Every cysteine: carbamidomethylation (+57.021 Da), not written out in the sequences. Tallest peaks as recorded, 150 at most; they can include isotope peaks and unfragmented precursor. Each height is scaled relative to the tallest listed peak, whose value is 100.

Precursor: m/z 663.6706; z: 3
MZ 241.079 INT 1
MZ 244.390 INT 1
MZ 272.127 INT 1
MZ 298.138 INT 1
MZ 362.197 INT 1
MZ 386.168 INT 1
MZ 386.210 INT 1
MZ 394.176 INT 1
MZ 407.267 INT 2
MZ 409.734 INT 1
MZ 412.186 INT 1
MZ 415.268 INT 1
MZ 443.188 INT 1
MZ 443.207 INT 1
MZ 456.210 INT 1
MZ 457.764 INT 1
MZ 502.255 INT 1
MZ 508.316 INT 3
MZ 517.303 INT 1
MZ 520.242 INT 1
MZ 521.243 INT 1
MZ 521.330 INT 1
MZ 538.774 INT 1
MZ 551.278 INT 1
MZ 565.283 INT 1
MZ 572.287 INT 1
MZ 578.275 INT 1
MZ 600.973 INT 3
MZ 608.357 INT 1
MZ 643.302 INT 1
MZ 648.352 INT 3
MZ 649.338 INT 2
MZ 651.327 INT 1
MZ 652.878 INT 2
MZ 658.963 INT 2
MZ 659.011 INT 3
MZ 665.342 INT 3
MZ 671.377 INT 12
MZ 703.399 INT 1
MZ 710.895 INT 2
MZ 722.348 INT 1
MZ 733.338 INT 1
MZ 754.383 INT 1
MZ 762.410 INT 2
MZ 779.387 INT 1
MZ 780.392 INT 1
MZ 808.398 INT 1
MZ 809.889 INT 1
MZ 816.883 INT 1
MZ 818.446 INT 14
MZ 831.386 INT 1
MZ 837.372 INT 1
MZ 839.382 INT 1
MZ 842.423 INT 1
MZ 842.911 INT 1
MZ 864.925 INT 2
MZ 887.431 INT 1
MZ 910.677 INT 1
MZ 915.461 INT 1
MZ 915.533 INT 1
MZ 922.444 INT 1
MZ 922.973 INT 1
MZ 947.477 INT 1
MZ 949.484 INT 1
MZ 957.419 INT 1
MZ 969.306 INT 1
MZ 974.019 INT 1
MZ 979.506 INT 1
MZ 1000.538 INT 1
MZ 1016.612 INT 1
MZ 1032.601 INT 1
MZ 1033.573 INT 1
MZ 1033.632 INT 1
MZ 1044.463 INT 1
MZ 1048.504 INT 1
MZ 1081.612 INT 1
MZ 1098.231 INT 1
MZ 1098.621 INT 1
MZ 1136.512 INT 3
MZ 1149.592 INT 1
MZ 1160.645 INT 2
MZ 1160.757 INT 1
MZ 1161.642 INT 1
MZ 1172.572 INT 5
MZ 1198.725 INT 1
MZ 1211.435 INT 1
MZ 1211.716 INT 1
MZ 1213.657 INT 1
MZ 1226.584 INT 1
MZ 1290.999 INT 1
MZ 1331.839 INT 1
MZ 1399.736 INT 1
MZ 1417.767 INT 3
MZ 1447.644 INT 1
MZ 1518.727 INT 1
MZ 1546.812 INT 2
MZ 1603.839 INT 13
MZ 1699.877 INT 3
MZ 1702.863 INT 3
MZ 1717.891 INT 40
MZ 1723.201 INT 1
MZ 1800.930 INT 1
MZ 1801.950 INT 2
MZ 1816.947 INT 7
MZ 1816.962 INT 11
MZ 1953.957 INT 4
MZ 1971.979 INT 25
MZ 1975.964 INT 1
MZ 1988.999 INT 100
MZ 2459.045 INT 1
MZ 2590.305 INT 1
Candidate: GDVNGEKEQK(+86.04)FYTFLK
Match confidence: favoured, 80%
Could also be: GDVNGEK(+86.04)EQKFYTFLK (outside chance, 5%)
Positional isomers that this scan does not fully resolve.
Protein: Glutathione peroxidase 3 (Gpx3, P46412)
Protein positions: 138-153
Fragment annotation, taking the likeliest candidate: 272.127 -> b3, 386.168 -> b4, 394.176 -> internal FYT-H2O, 407.267 -> y3, 409.734 -> y6^2, 412.186 -> internal FYT, 443.188 -> b5, 508.316 -> y4, 671.377 -> y5, 818.446 -> y6, 957.419 -> b9, 1160.645 -> y8, 1161.642 -> y8 M+1, 1417.767 -> y10, 1546.812 -> y11, 1603.839 -> y12, 1699.877 -> y13-H2O, 1717.891 -> y13, 1816.947 -> y14, 1988.999 -> precursor

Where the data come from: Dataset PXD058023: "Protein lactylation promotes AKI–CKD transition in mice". Organism(s): Mus musculus. Sample details: material: kidney. The peptides come from proteins digested with trypsin. Measurements were performed with timsTOF Pro as the instrument. Fragments with a clear isotope pattern were recalculated as singly charged ions.